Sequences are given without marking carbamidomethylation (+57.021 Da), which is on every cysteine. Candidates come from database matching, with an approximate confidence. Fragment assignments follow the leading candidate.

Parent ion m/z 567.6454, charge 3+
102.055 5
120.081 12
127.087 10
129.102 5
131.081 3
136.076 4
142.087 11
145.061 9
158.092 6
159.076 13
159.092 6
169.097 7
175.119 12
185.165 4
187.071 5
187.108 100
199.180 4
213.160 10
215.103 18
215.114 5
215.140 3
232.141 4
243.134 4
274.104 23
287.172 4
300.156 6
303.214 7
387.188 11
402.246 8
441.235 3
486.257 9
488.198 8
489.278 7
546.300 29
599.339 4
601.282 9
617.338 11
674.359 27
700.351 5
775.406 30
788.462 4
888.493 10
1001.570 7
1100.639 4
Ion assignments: 102.055 is immonium E; 131.081 is internal TG-CO; 145.061 is internal SG; 158.092 is y1-NH3; 159.076 is internal TG; 175.119 is y1; 185.165 is internal IV-CO; 187.071 is internal GE; 187.108 is a2; 213.160 is internal IV; 215.103 is b2; 215.114 is y2-NH3; 215.140 is internal IT; 232.141 is y2; 243.134 is internal EI; 274.104 is internal SGE; 300.156 is internal GEI; 387.188 is internal SGEI; 402.246 is y4; 488.198 is b5; 489.278 is y5; 546.300 is y6; 601.282 is b6; 617.338 is y7; 674.359 is y8; 700.351 is b7; 775.406 is y9; 888.493 is y10; 1001.570 is y11; 1100.639 is y12
Assignment: DVSGEIVLITGAGSGLGR
Match confidence: 0.99
Modified residues: none
Monoisotopic mass: 1699.9105 Da
Error: +2.3 ppm
Explained intensity: 81%
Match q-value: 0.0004
Taxon: Rattus norvegicus
Neutral mass: 1699.914 Da
Order not fixed by the main ion series: D1-V2, S3-E5, G15-L16

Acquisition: Sample organism: Rattus norvegicus. The sample: method: nanoLC-MS/MS, data-dependent acquisition, label-free. The digest was prepared with trypsin.